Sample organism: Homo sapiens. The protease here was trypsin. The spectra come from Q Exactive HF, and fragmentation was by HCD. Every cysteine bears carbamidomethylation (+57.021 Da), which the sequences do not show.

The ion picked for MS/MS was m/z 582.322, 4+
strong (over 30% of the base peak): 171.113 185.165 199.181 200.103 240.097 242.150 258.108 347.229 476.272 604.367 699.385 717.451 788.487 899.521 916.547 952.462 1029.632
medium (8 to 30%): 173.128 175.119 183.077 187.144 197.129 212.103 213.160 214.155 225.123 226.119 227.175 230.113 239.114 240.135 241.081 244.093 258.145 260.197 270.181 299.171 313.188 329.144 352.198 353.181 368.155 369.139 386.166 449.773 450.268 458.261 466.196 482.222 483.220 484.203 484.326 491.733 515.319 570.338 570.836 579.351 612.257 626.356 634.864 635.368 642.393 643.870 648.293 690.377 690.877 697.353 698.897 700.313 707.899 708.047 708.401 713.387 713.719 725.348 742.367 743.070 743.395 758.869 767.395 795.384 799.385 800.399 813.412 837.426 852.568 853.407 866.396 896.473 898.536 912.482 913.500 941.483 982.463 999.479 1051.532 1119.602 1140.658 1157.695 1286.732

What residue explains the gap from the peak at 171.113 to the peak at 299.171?
Spacing 128.058 -> glutamine (Q), residue mass 128.059.

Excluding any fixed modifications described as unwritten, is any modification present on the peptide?
No modification to report.

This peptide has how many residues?
20 residues long.

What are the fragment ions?
260.197 is y2 +LK; 347.229 is y3 +S; 476.272 is y4 +E; 604.367 is y5 +K; 717.451 is y6 +L; 788.487 is y7 +A; 916.547 is y8 +Q; 1029.632 is y9 +L; 515.319 is y9++; 1157.695 is y10 +Q; 579.351 is y10++; 1286.732 is y11 +E; 643.870 is y11++; 707.899 is y12++ +Q; 743.070 is y19+++; 171.113 is b2 +VA; 299.171 is b3 +Q; 912.482 is b8; 458.261 is y4-H2O; 898.536 is y8-H2O; 899.521 is y8-NH3; 449.773 is y8-H2O++; 450.268 is y8-NH3++; 1140.658 is y10-NH3; 570.338 is y10-H2O++; 570.836 is y10-NH3++; 634.864 is y11-H2O++; 698.897 is y12-H2O++; 699.385 is y12-NH3++; 697.353 is b12-NH3++; 200.103 is AQ internal; 214.155 is QL-CO internal; 230.113 is QE-CO internal; 240.097 is QE-H2O internal; 240.135 is EK-H2O internal; 242.150 is QL internal; 244.093 is DQ internal; 258.108 is QE internal; 258.145 is EK internal; 313.188 is LQA internal; 329.144 is AQE internal; 368.155 is QEQ-H2O internal; 386.166 is QEQ internal; 635.368 is y11-H2O++ isotope

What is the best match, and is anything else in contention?
- VAQEKDQLQEQLQALKESLK, probability 0.99